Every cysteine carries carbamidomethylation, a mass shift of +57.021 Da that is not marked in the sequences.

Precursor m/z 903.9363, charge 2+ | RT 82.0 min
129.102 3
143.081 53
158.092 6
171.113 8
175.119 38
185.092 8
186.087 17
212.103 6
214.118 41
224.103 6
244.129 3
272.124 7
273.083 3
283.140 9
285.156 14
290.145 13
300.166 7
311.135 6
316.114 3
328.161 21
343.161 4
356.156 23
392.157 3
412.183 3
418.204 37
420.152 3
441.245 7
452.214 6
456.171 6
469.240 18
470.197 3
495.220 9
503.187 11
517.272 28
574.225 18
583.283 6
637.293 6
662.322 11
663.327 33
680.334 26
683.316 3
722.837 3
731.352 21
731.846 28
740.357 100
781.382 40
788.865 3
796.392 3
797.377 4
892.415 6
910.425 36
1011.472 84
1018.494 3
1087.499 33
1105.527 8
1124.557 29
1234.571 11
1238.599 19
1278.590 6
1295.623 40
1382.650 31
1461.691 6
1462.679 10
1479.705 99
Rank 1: (carb)-VANPSGNLTETYVQDR
P(correct): 80%
Precursor neutral mass: 1805.858 Da
Fragment annotation: y(1) at 175.119, y(2) at 290.145, y(3) at 418.204, y(4) at 517.272, y(5) at 680.334, y(6) at 781.382, y(7) at 910.425, y(8) at 1011.472, y(9) at 1124.557, y(10) at 1238.599, y(11) at 1295.623, y(12) at 1382.650, y(13) at 1479.705, y(13)^2 at 740.357, y(14)^2 at 797.377, b(1) at 143.081, b(2) at 214.118, b(3) at 328.161, b(7) at 683.316, b(8) at 796.392, y(1)-NH3 at 158.092, y(5)-H2O at 662.322, y(7)-H2O at 892.415, y(11)-NH3 at 1278.590, y(13)-H2O at 1461.691, y(13)-NH3 at 1462.679, y(13)-H2O^2 at 731.352, y(13)-NH3^2 at 731.846, y(14)-NH3^2 at 788.865, b(3)-NH3 at 311.135, b(5)-NH3 at 495.220, a(3) at 300.166, internal-PS at 185.092, internal-AN at 186.087, internal-NP at 212.103, internal-ANP at 283.140, internal-GNL at 285.156, internal-VQD at 343.161, internal-NPSG at 356.156, internal-PSGNL at 469.240

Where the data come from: The sample is from Homo sapiens. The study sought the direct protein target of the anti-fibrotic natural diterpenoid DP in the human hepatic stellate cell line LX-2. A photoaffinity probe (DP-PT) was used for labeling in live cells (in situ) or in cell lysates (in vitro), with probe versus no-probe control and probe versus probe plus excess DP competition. Conditions of this sample: strain: LX-2; material: hepatic stellate cells (live-cell labeling); comparison: 10 µM DP-PT probe versus no-probe control. Cleavage enzyme: trypsin. Spectra from Q Exactive, fragmentation method HCD.